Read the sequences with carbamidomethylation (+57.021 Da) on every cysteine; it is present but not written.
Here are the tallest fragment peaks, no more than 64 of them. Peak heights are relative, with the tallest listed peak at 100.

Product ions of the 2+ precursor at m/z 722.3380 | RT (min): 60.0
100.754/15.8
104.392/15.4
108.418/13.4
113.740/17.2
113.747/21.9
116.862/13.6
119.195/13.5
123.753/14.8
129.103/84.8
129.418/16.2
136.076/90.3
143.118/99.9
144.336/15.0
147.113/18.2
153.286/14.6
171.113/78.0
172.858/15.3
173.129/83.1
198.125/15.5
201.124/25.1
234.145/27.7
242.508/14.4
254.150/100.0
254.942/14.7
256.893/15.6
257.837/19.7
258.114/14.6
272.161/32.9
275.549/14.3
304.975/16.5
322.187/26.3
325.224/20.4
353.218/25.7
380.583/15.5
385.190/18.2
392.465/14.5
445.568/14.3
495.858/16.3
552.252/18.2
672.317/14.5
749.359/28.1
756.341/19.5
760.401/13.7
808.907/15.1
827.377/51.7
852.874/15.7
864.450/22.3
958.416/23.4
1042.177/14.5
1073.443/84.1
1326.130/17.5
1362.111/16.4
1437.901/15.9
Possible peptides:
1. GLTVDMATYEESK (prob. 99%)
Modifications: none; Share of listed intensity explained: 57%; Bond coverage: 8 of 12; Measured neutral mass: 1442.661 Da; Residues the ladder does not order: G1-L2, T8-E11
Peak identities:
| m/z | ion |
|---|---|
| 254.150 | b3-H2O |
| 143.118 | a2 |
| 136.076 | imm(Y) |
| 129.103 | y1-H2O |
| 1073.443 | y9 |
| 173.129 | internal TV-CO |
| 171.113 | b2 |
| 827.377 | y7 |
| 272.161 | b3 |
| 234.145 | y2 |
| 353.218 | b4-H2O |
| 201.124 | internal TV |
| 958.416 | y8 |
| 756.341 | y6 |
| 147.113 | y1 |

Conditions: The protease used was trypsin. Instrument = Q Exactive.